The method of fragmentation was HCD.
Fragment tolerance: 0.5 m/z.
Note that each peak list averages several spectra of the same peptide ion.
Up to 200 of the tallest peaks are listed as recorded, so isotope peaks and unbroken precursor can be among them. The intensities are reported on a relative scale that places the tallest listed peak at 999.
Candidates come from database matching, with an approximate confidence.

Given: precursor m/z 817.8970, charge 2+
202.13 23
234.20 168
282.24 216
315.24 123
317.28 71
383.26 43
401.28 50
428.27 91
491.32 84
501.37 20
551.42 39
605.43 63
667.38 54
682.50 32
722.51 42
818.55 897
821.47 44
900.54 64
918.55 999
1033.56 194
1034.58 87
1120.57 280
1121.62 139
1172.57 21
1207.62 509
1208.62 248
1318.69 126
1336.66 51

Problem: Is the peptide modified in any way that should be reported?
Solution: No reportable modification.

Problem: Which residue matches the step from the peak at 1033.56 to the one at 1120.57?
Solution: Here the gap is 87.01, a match for serine (S) with its residue mass of 87.03.

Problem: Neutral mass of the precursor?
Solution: With 1.00728 as the proton mass, (m/z − 1.00728) × 2 = 1633.779 Da.

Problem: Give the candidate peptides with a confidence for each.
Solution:
1) LSVQSSDPESNASVSK (0.99)

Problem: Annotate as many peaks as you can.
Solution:
234.20: y2
282.24: b3-H2O
315.24: y3-H2O
428.27: b4
491.32: y5
605.43: y6
821.47: y8
900.54: y9-H2O
918.55: y9
1033.56: y10
1034.58: y10 isotope
1120.57: y11
1121.62: y11 isotope
1207.62: y12
1208.62: y12 isotope
1318.69: y13-NH3